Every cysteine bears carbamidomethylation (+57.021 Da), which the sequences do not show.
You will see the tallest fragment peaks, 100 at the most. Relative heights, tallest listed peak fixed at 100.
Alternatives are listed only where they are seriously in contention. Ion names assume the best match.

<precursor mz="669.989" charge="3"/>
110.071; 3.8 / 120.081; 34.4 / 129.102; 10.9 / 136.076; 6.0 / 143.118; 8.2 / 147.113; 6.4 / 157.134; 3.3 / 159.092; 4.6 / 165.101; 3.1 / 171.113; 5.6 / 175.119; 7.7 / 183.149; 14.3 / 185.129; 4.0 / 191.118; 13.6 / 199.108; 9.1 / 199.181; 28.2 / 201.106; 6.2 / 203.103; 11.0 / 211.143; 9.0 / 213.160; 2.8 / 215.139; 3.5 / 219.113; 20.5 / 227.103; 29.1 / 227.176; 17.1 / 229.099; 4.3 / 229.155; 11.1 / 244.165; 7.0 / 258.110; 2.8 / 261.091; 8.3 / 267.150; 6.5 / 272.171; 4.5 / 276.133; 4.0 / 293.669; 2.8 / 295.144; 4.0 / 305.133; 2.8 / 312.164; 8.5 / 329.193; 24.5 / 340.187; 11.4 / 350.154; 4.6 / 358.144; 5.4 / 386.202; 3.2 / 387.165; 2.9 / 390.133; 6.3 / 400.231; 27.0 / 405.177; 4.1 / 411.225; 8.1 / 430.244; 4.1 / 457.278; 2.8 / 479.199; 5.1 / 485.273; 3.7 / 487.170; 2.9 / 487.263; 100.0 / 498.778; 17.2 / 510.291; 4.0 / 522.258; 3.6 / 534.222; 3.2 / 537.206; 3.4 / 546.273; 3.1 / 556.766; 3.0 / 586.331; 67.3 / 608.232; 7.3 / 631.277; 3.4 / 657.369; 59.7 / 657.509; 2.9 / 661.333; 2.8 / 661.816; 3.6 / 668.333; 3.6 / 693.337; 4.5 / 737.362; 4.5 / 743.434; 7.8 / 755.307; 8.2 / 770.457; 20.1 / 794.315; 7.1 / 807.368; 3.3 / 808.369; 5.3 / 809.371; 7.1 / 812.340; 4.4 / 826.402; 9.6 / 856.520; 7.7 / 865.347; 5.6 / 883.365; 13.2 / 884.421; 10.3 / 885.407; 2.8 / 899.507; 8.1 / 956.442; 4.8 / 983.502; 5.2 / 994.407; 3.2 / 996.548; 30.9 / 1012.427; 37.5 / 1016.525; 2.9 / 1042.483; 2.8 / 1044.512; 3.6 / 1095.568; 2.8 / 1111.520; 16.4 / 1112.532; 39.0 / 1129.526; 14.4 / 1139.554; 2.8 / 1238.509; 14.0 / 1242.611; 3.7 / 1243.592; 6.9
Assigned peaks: y1 +R 175.119, y3 +PG 329.193, y3++ 165.101, y4 +A 400.231, y5 +S 487.263, y6 +V 586.331, y6++ 293.669, y7 +A 657.369, y8 +L 770.457, y10 +PE 996.548, y10++ 498.778, b2 +AF 219.113, b3 +M 350.154, b4 +E 479.199, b6 +EF 755.307, b8 +GA 883.365, b11 +EPE 1238.509, y3-NH3 312.164, b7-H2O 794.315, b8-H2O 865.347, b9-H2O 994.407, a2 191.118, internal-AV-CO 143.118, internal-LA-CO 157.134, internal-AV 171.113, internal-LA 185.129, internal-EP-CO 199.108, internal-EP 227.103, internal-GAE 258.110, internal-ME 261.091, internal-FGA 276.133, internal-PEL 340.187, internal-MEE 390.133, internal-EFGA 405.177, internal-PELA 411.225, internal-PELAV 510.291, internal-FMEE 537.206, imm F 120.081
Candidate: AFMEEFGAEPELAVSAPGR
Conf.: very strong, 99%
Other contenders: nothing close
PTMs: none
Monoisotopic mass: 2006.9408 Da
From protein: Galactokinase (Galk1, Q9R0N0)
Residues: 19-37
Measured neutral mass: 2006.945 Da

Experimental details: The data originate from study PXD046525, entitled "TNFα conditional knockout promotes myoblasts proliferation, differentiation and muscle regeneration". Sample from Mus musculus. Recorded for this sample: material: primary myoblasts; genotype: floxed control (Tnf flox); time: 2 days differentiation; extract: cytoplasmic protein fraction. The digesting enzyme was trypsin. MS/MS on Orbitrap Exploris 480, fragmentation by HCD.